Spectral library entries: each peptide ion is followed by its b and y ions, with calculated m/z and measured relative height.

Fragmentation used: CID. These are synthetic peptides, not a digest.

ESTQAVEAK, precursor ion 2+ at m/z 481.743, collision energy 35
347.193 1000 y(3), 517.225 667 b(5), 517.298 667 y(5), 446.188 601 b(4), 446.261 601 y(4),
218.150 284 y(2), 417.222 125 y(8)(2+), 373.706 98 y(7)(2+), 616.294 86 b(6), 746.404 52 y(7),
147.113 48 y(1), 645.357 44 y(6), 745.336 34 b(7), 217.082 25 b(2), 816.373 17 b(8),
833.436 13 y(8), 323.182 5 y(6)(2+)

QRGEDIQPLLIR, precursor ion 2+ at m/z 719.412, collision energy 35
852.567 1000 y(7), 586.258 925 b(5), 655.383 443 y(11)(2+), 611.424 223 y(5), 1263.706 166 b(11),
1153.658 152 y(10), 827.401 123 b(7), 514.371 105 y(4), 699.342 101 b(6), 967.594 91 y(8),
575.814 89 b(10)(2+), 285.167 67 b(2), 632.356 67 b(11)(2+), 739.482 65 y(6), 519.272 65 b(9)(2+),
471.231 60 b(4), 288.203 57 y(2), 1150.621 36 b(10), 426.787 34 y(7)(2+), 1037.537 29 b(9),
1096.636 24 y(9), 342.188 24 b(3), 1309.759 24 y(11), 577.332 22 y(10)(2+), 924.453 11 b(8),
370.245 9 y(6)(2+), 484.300 8 y(8)(2+), 350.175 8 b(6)(2+), 414.204 7 b(7)(2+)

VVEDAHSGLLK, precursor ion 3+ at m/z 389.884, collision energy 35
363.219 1000 y(7)(2+), 199.144 708 b(2), 443.214 206 b(4), 517.334 111 y(5), 328.187 62 b(3),
326.158 46 b(6)(2+), 187.144 46 y(3)(2+), 654.393 25 y(6), 147.113 25 y(1), 725.430 21 y(7),
430.302 17 y(4), 908.447 15 b(9), 454.727 14 b(9)(2+), 260.197 14 y(2), 840.457 14 y(8),
369.674 6 b(7)(2+), 514.251 4 b(5), 259.171 3 y(5)(2+), 795.363 3 b(8), 373.281 3 y(3),
398.185 1 b(8)(2+), 651.310 1 b(6), 969.500 1 y(9), 738.342 1 b(7)

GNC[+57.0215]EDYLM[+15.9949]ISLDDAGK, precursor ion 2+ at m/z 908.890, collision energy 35
705.341 1000 y(7), 965.461 500 y(9), 818.425 437 y(8), 1078.545 378 y(10), 1112.439 302 b(9),
823.358 209 y(14)(2+), 618.309 185 y(6), 1241.608 178 y(11), 505.225 160 y(5), 1356.635 149 y(12),
852.319 136 b(7), 999.355 122 b(8), 739.235 103 b(6), 1485.678 84 y(13), 390.198 83 y(4),
1199.471 60 b(10), 576.172 49 b(5), 1312.555 44 b(11), 1613.646 40 b(14), 1427.582 40 b(12),
275.171 39 y(3), 1542.609 38 b(13), 332.102 27 b(3), 461.145 19 b(4), 1670.667 15 b(15),
743.343 6 y(13)(2+), 678.821 4 y(12)(2+), 1645.708 3 y(14), 483.234 1 y(9)(2+), 409.716 1 y(8)(2+)

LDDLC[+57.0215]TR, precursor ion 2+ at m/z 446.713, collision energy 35
664.308 1000 y(5), 436.197 447 y(3), 229.118 325 b(2), 344.145 250 b(3), 779.335 221 y(6),
549.281 196 y(4), 276.167 110 y(2), 457.229 45 b(4), 617.260 36 b(5), 175.119 31 y(1),
390.171 16 y(6)(2+), 718.308 13 b(6), 275.144 10 y(4)(2+), 332.658 10 y(5)(2+)

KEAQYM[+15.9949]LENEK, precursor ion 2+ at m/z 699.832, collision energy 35
1141.519 1000 y(9), 1270.562 762 y(10), 942.424 703 y(7), 390.184 578 y(6)(2+), 390.198 578 y(3),
1009.466 546 b(8), 1252.551 448 b(10), 632.325 434 y(5), 779.360 402 y(6), 519.241 316 y(4),
626.779 274 b(10)(2+), 880.423 254 b(7), 258.145 219 b(2), 1123.509 196 b(9), 1070.482 193 y(8),
620.304 192 b(5), 767.339 160 b(6), 457.241 128 b(4), 329.182 125 b(3), 276.155 95 y(2),
571.263 68 y(9)(2+), 635.785 46 y(10)(2+), 535.745 31 y(8)(2+), 471.715 20 y(7)(2+), 562.258 20 b(9)(2+),
384.173 11 b(6)(2+), 505.237 5 b(8)(2+)

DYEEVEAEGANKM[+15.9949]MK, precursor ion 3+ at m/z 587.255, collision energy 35
741.806 1000 b(13)(2+), 741.334 976 y(13)(2+), 676.813 604 y(12)(2+), 562.757 215 y(10)(2+), 612.292 170 y(11)(2+),
279.098 134 b(2), 537.183 67 b(4), 498.236 65 y(9)(2+), 807.327 63 b(14)(2+), 408.140 57 b(3),
668.289 45 b(12)(2+), 636.251 44 b(5), 765.294 43 b(6), 398.196 32 y(7)(2+), 462.717 19 y(8)(2+),
738.364 16 y(6), 795.385 15 y(7), 822.866 14 y(14)(2+), 425.189 12 y(3), 836.331 9 b(7),
369.685 9 y(6)(2+), 965.373 9 b(8), 213.098 7 y(3)(2+), 277.145 5 y(4)(2+), 278.153 4 y(2),
334.167 4 y(5)(2+), 924.428 4 y(8), 1022.395 3 b(9), 1124.507 2 y(10), 1223.576 1 y(11),
995.465 1 y(9), 1093.432 1 b(10), 1207.475 1 b(11)

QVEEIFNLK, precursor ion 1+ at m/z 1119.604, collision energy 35
521.308 1000 y(4), 634.392 979 y(5), 763.435 678 y(6), 973.499 673 b(8), 892.477 548 y(7),
599.304 341 b(5), 746.372 317 b(6), 860.415 279 b(7), 374.240 220 y(3), 486.219 217 b(4),
991.546 133 y(8), 357.177 102 b(3)

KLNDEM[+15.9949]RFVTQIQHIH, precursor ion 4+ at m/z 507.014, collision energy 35
689.843 1000 b(11)(2+), 632.984 683 y(15)(3+), 475.919 498 y(11)(3+), 518.933 345 y(12)(3+), 406.220 341 y(3),
534.278 315 y(4), 575.290 307 b(9)(2+), 586.298 270 b(14)(3+), 647.362 264 y(5), 625.814 259 b(10)(2+),
471.256 229 b(4), 746.385 225 b(12)(2+), 488.272 195 y(8)(2+), 623.993 178 b(15)(3+), 156.077 112 y(1),
600.299 111 b(5), 324.185 96 y(5)(2+), 810.414 87 b(13)(2+), 269.161 87 y(2), 561.806 70 y(9)(2+),
747.334 65 b(6), 835.409 64 y(13)(2+), 417.545 54 b(10)(3+), 259.145 53 y(6)(3+), 876.469 51 y(7),
639.857 51 y(10)(2+), 557.275 48 y(13)(3+), 525.755 44 b(8)(2+), 775.421 43 y(6), 452.221 37 b(7)(2+),
892.431 37 y(14)(2+), 242.186 34 b(2), 460.231 30 b(11)(3+), 713.375 29 y(11)(2+), 878.944 26 b(14)(2+),
203.614 25 y(3)(2+), 374.873 25 y(9)(3+), 374.171 23 b(6)(2+), 267.643 23 y(4)(2+), 383.862 19 b(9)(3+),
300.653 18 b(5)(2+), 388.214 18 y(6)(2+), 777.896 15 y(12)(2+), 540.612 15 b(13)(3+), 356.229 15 b(3),
1250.620 6 b(10), 1149.572 5 b(9), 1050.504 4 b(8), 1122.605 4 y(9), 216.459 3 y(5)(3+),
975.537 3 y(8), 236.132 3 b(4)(2+), 903.435 3 b(7), 935.486 1 b(15)(2+), 1378.678 1 b(11),
1491.762 1 b(12)

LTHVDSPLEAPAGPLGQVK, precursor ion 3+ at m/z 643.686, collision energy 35
433.758 1000 y(9)(2+), 532.275 907 b(10)(2+), 866.509 717 y(9), 616.320 411 b(12)(2+), 1063.542 372 b(10),
469.277 297 y(10)(2+), 698.420 271 y(7), 496.756 159 b(9)(2+), 580.801 156 b(11)(2+), 992.505 120 b(9),
863.462 106 b(8), 769.457 102 y(8), 842.439 93 b(17)(2+), 749.899 90 b(15)(2+), 750.378 90 b(7),
566.293 83 b(5), 590.340 79 y(12)(2+), 533.798 77 y(11)(2+), 431.261 72 y(4), 321.203 66 y(6)(2+),
937.547 65 y(10), 857.960 40 y(17)(2+), 544.345 37 y(5), 432.235 32 b(8)(2+), 246.181 30 y(2),
653.325 25 b(6), 778.409 24 b(16)(2+), 693.357 23 b(14)(2+), 349.713 21 y(7)(2+), 451.266 18 b(4),
1066.589 18 y(11), 375.693 17 b(7)(2+), 1288.653 15 b(13), 682.383 12 y(14)(2+), 908.484 12 y(18)(2+),
215.139 8 b(2), 374.240 6 y(3), 226.137 5 b(4)(2+), 352.198 5 b(3), 1231.632 5 b(12),
638.867 5 y(13)(2+), 327.166 5 b(6)(2+), 789.430 3 y(16)(2+), 385.232 2 y(8)(2+), 216.134 1 y(4)(2+)

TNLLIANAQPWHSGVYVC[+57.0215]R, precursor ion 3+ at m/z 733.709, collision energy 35
822.889 1000 y(14)(2+), 879.431 914 y(15)(2+), 630.801 814 y(10)(2+), 935.973 525 y(16)(2+), 787.370 281 y(13)(2+),
992.515 277 y(17)(2+), 694.830 162 y(11)(2+), 939.526 146 b(9), 329.182 140 b(3), 555.350 136 b(5),
442.266 129 b(4), 811.467 60 b(8), 626.387 58 b(6), 597.281 52 y(4), 801.923 46 b(15)(2+),
216.098 44 b(2), 489.235 28 y(8)(2+), 696.350 26 y(5), 680.362 23 b(12)(2+), 840.403 22 y(7),
582.274 20 y(9)(2+), 753.371 18 y(6), 883.455 16 b(16)(2+), 977.462 15 y(8), 434.218 13 y(3),
1260.594 11 y(10), 1013.004 9 b(18)(2+), 1036.579 8 b(10), 1222.658 8 b(11), 1049.536 7 y(18)(2+),
752.389 5 b(14)(2+), 335.150 5 y(2), 932.989 4 b(17)(2+), 740.430 3 b(7), 1163.542 2 y(9),
1388.653 1 y(11), 299.144 1 y(4)(2+), 377.189 1 y(6)(2+), 1503.770 1 b(14), 348.679 1 y(5)(2+),
1573.733 1 y(13)

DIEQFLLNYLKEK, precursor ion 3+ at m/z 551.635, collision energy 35
712.893 1000 y(11)(2+), 648.372 121 y(10)(2+), 229.118 70 b(2), 584.342 53 y(9)(2+), 454.266 23 y(7)(2+),
510.808 18 y(8)(2+), 397.724 12 y(6)(2+), 358.161 11 b(3), 486.219 5 b(4), 340.703 5 y(5)(2+),
633.288 5 b(5), 746.372 4 b(6), 794.441 4 y(6), 517.334 3 y(4), 769.435 2 y(12)(2+),
404.250 2 y(3), 859.456 2 b(7), 753.896 1 b(12)(2+), 907.525 1 y(7), 276.155 1 y(2),
680.398 1 y(5), 1020.609 1 y(8), 1167.677 1 y(9), 973.499 1 b(8), 689.374 1 b(11)(2+),
1136.562 1 b(9), 259.171 1 y(4)(2+), 1249.646 1 b(10)